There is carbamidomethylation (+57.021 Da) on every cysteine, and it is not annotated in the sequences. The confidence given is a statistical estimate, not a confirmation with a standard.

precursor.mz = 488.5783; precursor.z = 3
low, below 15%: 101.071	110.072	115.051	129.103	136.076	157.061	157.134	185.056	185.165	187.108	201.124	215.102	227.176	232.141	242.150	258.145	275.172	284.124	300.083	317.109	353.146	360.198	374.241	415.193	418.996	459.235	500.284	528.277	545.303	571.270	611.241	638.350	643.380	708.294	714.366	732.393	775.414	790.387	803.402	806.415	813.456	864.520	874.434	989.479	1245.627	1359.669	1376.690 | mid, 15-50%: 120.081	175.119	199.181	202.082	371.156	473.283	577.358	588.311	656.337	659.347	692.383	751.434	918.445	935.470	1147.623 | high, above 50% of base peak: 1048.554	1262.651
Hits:
#1 SNDVIQDDVFRR (0.99)
Formula: C61H98N20O22
Calculated mass: 1462.7165 Da
Intensity explained: 56%
Order taken from the database: Q6-D7, V9-R11
Annotation: 175.119 y1, 577.358 y4, 692.383 y5, 935.470 y7, 1048.554 y8, 1147.623 y9, 1262.651 y10, 1376.690 y11, 202.082 b2, 317.109 b3, 790.387 y6-NH3, 918.445 y7-NH3, 459.235 y7-H2O(2+), 1245.627 y10-NH3, 1359.669 y11-NH3, 185.056 b2-NH3, 300.083 b3-NH3, 187.108 int(DV-CO), 215.102 int(DV), 242.150 int(IQ), 101.071 immonium Q, 120.081 immonium F

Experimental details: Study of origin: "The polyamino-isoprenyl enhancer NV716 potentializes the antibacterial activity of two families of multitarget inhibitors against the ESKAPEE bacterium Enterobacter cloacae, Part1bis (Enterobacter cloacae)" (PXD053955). Origin (species): Enterobacter cloacae. Sample details: strain: ATCC 23355; material: cell lysate; extract: streptavidin enrichment of click-labelled proteins. Proteins were subjected to digestion with trypsin. Acquired on Q Exactive Plus. Fragment peaks have been charge-reduced to 1+ wherever their charge could be determined.